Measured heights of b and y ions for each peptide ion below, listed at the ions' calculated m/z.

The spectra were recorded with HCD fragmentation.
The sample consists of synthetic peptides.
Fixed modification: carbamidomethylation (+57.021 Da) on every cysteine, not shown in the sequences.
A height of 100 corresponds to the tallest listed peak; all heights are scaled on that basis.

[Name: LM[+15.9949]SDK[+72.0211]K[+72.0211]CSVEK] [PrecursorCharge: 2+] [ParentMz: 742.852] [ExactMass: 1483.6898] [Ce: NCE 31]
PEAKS
147.113 | 90.0 "y1"
261.127 | 100.0 "b2"
276.155 | 31.9 "y2"
348.159 | 51.7 "b3"
375.224 | 32.3 "y3"
411.705 | 2.5 "y6 2+"
462.256 | 25.8 "y4"
463.186 | 22.6 "b4"
669.799 | 26.3 "b10 2+"
863.418 | 12.0 "b6"
END

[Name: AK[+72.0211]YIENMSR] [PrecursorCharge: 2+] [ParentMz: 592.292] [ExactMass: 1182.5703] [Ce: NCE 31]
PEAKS
175.119 | 13.3 "y1"
262.151 | 5.8 "y2"
272.160 | 61.5 "b2"
318.642 | 0.2 "y5 2+"
375.184 | 3.3 "y6 2+"
393.191 | 3.4 "y3"
435.224 | 16.2 "b3"
456.716 | 0.2 "y7 2+"
507.234 | 13.6 "y4"
556.774 | 4.0 "y8 2+"
636.277 | 27.0 "y5"
677.350 | 0.8 "b5"
749.361 | 34.7 "y6"
912.424 | 100.0 "y7"
922.434 | 1.0 "b7"
1112.541 | 0.2 "y8"
END

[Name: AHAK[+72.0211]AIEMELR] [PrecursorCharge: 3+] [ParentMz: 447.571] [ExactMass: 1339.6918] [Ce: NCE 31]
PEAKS
105.055 | 0.9 "b2 2+"
175.119 | 46.4 "y1"
209.103 | 19.5 "b2"
209.126 | 6.8 "y3 2+"
240.632 | 22.8 "b4 2+"
274.647 | 5.2 "y4 2+"
276.150 | 18.7 "b5 2+"
280.140 | 14.7 "b3"
288.203 | 49.4 "y2"
397.214 | 1.4 "b7 2+"
417.246 | 37.9 "y3"
480.257 | 58.8 "b4"
527.255 | 0.9 "b9 2+"
548.286 | 68.7 "y4"
551.294 | 100.0 "b5"
664.378 | 19.4 "b6"
677.329 | 84.3 "y5"
790.413 | 3.8 "y6"
793.420 | 7.4 "b7"
861.450 | 1.4 "y7"
924.461 | 0.8 "b8"
END

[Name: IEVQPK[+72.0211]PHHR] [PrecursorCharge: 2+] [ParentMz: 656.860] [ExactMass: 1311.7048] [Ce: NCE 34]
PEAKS
175.119 | 8.4 "y1"
243.134 | 52.6 "b2"
312.178 | 7.1 "y2"
342.202 | 11.3 "b3"
373.706 | 1.0 "y5 2+"
422.233 | 17.8 "y6 2+"
449.237 | 1.8 "y3"
470.261 | 2.7 "b4"
486.262 | 1.0 "y7 2+"
535.796 | 2.4 "y8 2+"
546.290 | 30.3 "y4"
569.804 | 0.6 "b9 2+"
600.318 | 1.5 "y9 2+"
746.406 | 5.0 "y5"
767.430 | 0.9 "b6"
843.458 | 100.0 "y6"
971.517 | 13.1 "y7"
1001.541 | 0.6 "b8"
1070.585 | 11.5 "y8"
1138.600 | 1.3 "b9"
1199.628 | 1.9 "y9"
END

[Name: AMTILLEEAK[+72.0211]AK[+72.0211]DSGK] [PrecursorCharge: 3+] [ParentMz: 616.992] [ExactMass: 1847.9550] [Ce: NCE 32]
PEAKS
147.113 | 24.6 "y1"
203.085 | 32.1 "b2"
204.134 | 10.9 "y2"
291.166 | 30.2 "y3"
303.658 | 0.9 "y5 2+"
304.133 | 17.8 "b3"
339.177 | 7.0 "y6 2+"
406.193 | 38.6 "y4"
417.217 | 12.2 "b4"
439.235 | 18.4 "y7 2+"
474.753 | 7.0 "y8 2+"
530.301 | 15.1 "b5"
539.275 | 3.6 "y9 2+"
586.815 | 0.5 "b10 2+"
603.796 | 2.0 "y10 2+"
606.309 | 48.6 "y5"
643.385 | 3.9 "b6"
660.338 | 2.0 "y11 2+"
677.346 | 100.0 "y6"
716.880 | 0.7 "y12 2+"
772.427 | 2.2 "b7"
773.422 | 0.2 "y13 2+"
823.946 | 1.2 "y14 2+"
877.463 | 42.3 "y7"
948.500 | 25.9 "y8"
972.507 | 5.4 "b9"
1077.542 | 16.5 "y9"
1172.623 | 0.5 "b10"
1206.585 | 24.2 "y10"
1243.660 | 0.5 "b11"
1319.669 | 10.1 "y11"
1432.753 | 4.3 "y12"
END